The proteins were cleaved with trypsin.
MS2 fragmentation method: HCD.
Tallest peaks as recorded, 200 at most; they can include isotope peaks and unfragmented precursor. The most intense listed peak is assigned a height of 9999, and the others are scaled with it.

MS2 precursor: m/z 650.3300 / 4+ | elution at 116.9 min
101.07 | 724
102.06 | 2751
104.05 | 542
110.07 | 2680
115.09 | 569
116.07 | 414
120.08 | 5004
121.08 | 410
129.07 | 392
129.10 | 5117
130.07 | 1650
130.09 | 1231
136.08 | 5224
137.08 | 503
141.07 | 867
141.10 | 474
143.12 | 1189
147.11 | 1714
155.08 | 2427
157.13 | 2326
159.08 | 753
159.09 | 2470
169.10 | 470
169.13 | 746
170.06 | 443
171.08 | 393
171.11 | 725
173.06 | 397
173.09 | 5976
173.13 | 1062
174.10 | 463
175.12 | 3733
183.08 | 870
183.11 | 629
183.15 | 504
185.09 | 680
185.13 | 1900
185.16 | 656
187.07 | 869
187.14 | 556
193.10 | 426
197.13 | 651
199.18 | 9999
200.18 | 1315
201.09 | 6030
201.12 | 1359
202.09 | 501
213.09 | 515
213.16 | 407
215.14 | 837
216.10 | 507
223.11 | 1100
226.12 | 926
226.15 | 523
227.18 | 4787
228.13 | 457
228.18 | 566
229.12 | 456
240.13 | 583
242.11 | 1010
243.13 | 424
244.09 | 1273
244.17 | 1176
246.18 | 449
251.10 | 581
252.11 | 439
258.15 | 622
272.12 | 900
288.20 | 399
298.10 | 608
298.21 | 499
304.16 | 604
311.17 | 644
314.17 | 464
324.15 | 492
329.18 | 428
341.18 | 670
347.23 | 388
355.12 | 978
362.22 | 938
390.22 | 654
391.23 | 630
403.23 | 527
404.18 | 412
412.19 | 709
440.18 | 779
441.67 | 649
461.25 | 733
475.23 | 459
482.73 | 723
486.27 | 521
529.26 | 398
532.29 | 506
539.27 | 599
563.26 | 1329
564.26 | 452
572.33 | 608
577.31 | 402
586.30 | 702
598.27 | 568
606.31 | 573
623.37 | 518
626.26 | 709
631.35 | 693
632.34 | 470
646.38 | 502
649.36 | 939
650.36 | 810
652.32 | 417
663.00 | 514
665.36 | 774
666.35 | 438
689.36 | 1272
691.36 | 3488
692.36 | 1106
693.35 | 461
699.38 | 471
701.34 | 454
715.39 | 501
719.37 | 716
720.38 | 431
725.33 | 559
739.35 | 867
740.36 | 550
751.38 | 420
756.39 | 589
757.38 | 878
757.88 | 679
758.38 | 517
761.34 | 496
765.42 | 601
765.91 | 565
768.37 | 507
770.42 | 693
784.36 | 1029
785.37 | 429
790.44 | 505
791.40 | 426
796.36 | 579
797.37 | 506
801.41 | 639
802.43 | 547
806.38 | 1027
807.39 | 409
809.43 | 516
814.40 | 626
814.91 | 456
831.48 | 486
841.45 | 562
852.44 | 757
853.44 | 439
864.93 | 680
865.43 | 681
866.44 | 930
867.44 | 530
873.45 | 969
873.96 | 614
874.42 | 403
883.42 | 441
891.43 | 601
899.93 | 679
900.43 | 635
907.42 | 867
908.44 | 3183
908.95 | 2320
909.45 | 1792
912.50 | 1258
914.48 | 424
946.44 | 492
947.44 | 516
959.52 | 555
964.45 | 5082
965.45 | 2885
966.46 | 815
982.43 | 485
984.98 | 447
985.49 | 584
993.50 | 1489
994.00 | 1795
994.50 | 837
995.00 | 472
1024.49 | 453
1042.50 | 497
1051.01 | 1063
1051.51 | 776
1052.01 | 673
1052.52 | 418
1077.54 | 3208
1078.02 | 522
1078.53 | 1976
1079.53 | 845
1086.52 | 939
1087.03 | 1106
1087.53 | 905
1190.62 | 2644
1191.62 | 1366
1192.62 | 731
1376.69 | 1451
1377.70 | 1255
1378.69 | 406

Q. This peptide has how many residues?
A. 23 residues.

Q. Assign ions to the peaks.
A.
| m/z | ion |
|---|---|
| 175.12 | y1 +R |
| 304.16 | y2 +E |
| 403.23 | y3 +V |
| 563.26 | y4 +C[Carbamidomethyl] |
| 691.36 | y5 +K |
| 806.38 | y6 +D |
| 907.42 | y7 +T |
| 964.45 | y8 +G |
| 482.73 | y8(2+) |
| 1077.54 | y9 +I |
| 539.27 | y9(2+) |
| 1190.62 | y10 +L |
| 1376.69 | y11 +W |
| 757.38 | y12(2+) +H |
| 814.40 | y13(2+) +N |
| 864.93 | y14(2+) +T |
| 908.44 | y15(2+) +S |
| 993.50 | y17(2+) +GL |
| 1051.01 | y18(2+) +D |
| 1086.52 | y19(2+) +A |
| 227.18 | b2 +IL |
| 298.21 | b3 +A |
| 946.44 | y8-H2O |
| 947.44 | y8-NH3 |
| 899.93 | y15-NH3(2+) |
| 984.98 | y17-NH3(2+) |
| 1042.50 | y18-NH3(2+) |
| 1078.02 | y19-NH3(2+) |
| 652.32 | b7-H2O |
| 765.42 | b8-H2O |
| 852.44 | b9-H2O |
| 809.43 | b15-NH3(2+) |
| 199.18 | a2 |
| 240.13 | int. GLS-H2O |
| 244.09 | int. ADG |
| 258.15 | int. GLS |
| 272.12 | int. AEA |
| 314.17 | int. LAE |
| 102.06 | E immonium |
| 110.07 | H immonium |
| 159.09 | W immonium |
| 200.18 | a2 iso1 |
| 228.18 | b2 iso1 |
| 564.26 | y4 iso1 |
| 692.36 | y5 iso1 |
| 757.88 | y12(2+) iso1 |
| 758.38 | y12(2+) iso2 |
| 814.91 | y13(2+) iso1 |
| 853.44 | b9-H2O iso1 |
| 865.43 | y14(2+) iso1 |
| 908.95 | y15(2+) iso1 |
| 909.45 | y15(2+) iso2 |
| 965.45 | y8 iso1 |
| 966.46 | y8 iso2 |
| 985.49 | y17-NH3(2+) iso1 |
| 994.00 | y17(2+) iso1 |
| 994.50 | y17(2+) iso2 |
| 995.00 | y17(2+) iso3 |
| 1051.51 | y18(2+) iso1 |
| 1052.01 | y18(2+) iso2 |
| 1052.52 | y18(2+) iso3 |
| 1078.53 | y9 iso1 |
| 1079.53 | y9 iso2 |
| 1087.03 | y19(2+) iso1 |
| 1087.53 | y19(2+) iso2 |
| 1191.62 | y10 iso1 |
| 1192.62 | y10 iso2 |
| 1377.70 | y11 iso1 |

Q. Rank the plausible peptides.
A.
1. ILAEADGLSTNHWLIGTDKC[Carbamidomethyl]VER [firm]

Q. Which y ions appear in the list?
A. y1, y2, y3, y4, y5, y6, y7, y8, y9, y10, y11, y12, y13, y14, y15, y17, y18 and y19.

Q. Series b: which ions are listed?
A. b2 and b3.